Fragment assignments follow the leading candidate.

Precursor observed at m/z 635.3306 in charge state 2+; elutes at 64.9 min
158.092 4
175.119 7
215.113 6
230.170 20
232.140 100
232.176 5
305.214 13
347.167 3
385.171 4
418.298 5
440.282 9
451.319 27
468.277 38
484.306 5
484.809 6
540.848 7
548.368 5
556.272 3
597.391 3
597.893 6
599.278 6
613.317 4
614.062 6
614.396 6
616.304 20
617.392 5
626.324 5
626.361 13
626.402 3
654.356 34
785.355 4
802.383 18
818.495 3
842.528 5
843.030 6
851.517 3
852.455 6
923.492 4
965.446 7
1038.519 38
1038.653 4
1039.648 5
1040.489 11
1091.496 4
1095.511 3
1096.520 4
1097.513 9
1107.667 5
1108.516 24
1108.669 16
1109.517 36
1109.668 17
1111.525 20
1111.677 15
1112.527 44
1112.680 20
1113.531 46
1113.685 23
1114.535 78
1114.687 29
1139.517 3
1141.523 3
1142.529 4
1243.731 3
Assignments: 175.119: y1 +R, 232.140: y2 +G, 347.167: y3 +D, 616.304: y6 +PTA, 802.383: y7 +W, 468.277: b1 +[+304.2071]-Y, 654.356: b2 +W, 852.455: b4 +PT, 923.492: b5 +A, 1038.519: b6 +D, 158.092: y1-NH3, 215.113: y2-NH3, 599.278: y6-NH3, 785.355: y7-NH3, 440.282: a1, 626.361: a2, 626.324: parent-H2O(2+), 385.171: internal-PTAD, 305.214: whole tag
Matches:
1. [+304.2071]-YWPTADGR, probability 99%
Modifications: a TMTpro tag on the N-terminus
Formula: C52[13C]7H85N13[15N]2O16
Mass error: -0.6 ppm
Matched intensity: 37%
Protein match: Spermine synthase (SMS, P52788)
Position in protein: 123-130
Organism: Homo sapiens
Precursor neutral mass: 1268.647 Da

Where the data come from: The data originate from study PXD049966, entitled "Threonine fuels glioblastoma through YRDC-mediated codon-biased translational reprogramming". Sample species: Homo sapiens. The sample: strain: GSC456; material: glioblastoma stem cells; health: glioblastoma; fraction: 04. The proteins underwent trypsin digestion. Spectra were recorded on Orbitrap Fusion Lumos using HCD fragmentation.